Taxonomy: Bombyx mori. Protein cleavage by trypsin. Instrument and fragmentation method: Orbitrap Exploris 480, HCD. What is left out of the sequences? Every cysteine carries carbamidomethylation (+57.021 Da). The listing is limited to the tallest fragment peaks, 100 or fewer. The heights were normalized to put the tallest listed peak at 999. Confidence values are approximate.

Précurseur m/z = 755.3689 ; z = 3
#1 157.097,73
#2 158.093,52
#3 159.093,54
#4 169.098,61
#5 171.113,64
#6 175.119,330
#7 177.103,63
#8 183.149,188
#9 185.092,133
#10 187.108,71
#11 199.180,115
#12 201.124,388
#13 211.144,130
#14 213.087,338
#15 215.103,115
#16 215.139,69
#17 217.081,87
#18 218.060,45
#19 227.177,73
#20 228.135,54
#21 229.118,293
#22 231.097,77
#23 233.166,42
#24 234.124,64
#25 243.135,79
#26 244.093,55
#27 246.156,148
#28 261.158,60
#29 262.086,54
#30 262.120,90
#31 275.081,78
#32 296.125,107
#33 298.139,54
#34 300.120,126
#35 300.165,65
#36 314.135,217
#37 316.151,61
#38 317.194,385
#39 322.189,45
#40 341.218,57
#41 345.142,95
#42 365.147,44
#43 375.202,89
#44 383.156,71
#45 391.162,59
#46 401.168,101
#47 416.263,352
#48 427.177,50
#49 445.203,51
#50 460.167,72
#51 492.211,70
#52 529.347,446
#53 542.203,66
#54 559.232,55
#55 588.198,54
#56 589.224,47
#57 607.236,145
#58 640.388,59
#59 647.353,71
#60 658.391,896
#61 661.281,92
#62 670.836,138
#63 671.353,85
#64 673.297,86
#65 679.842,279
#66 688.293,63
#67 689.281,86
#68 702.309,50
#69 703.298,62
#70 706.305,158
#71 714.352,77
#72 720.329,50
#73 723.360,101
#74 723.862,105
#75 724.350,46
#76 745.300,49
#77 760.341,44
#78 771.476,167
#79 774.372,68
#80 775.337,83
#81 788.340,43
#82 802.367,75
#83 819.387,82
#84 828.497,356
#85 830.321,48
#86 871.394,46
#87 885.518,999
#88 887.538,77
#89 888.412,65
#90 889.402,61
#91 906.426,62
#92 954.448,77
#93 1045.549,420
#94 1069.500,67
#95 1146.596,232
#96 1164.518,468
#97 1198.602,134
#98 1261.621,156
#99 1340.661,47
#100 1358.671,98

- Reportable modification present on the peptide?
  No, there is none to report.

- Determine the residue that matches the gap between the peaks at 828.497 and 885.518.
  Observed difference: 57.021. Matching residue: glycine (G). Residue mass: 57.021.

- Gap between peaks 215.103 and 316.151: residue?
  Subtraction gives 101.048, which matches the residue mass of threonine (T) (101.048).

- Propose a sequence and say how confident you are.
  {"VDTENFLSPDTCGGIELVAAR": "99%"}

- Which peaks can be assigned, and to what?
  175.119,y1
246.156,y2
317.194,y3
416.263,y4
529.347,y5
658.391,y6
771.476,y7
828.497,y8
885.518,y9
1045.549,y10
1146.596,y11
1261.621,y12
1358.671,y13
679.842,y13(2+)
723.360,y14(2+)
215.103,b2
316.151,b3
559.232,b5
706.305,b6
819.387,b7
906.426,b8
158.093,y1-17
300.165,y3-17
1340.661,y13-18
670.836,y13-18(2+)
714.352,y14-18(2+)
298.139,b3-18
688.293,b6-18
689.281,b6-17
802.367,b7-17
888.412,b8-18
889.402,b8-17
187.108,a2
157.097,internal-SP-28
171.113,internal-GI
185.092,internal-SP
201.124,internal-LS
213.087,internal-PD
215.139,internal-IE-28
217.081,internal-DT
218.060,internal-CG
228.135,internal-GGI
231.097,internal-TE
233.166,internal-FL-28
234.124,internal-NF-28
243.135,internal-IE
244.093,internal-EN
261.158,internal-FL
262.086,internal-TC
262.120,internal-NF
275.081,internal-CGG
296.125,internal-PDT-18
300.120,internal-SPD
314.135,internal-PDT
345.142,internal-TEN
375.202,internal-NFL
391.162,internal-ENF
401.168,internal-SPDT
460.167,internal-DTEN
492.211,internal-TENF
723.862,y14(2+) isotope

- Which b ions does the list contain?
  b2, b3, b5, b6, b7 and b8.

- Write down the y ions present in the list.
  y1, y2, y3, y4, y5, y6, y7, y8, y9, y10, y11, y12, y13 and y14.

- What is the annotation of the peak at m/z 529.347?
  That's y5 at m/z 529.347, in other words the last 5 residues (LVAAR), charge 1+.

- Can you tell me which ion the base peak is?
  The ion y9 gives the peak at m/z 885.518; it corresponds to the last 9 residues (GGIELVAAR), charge 1+.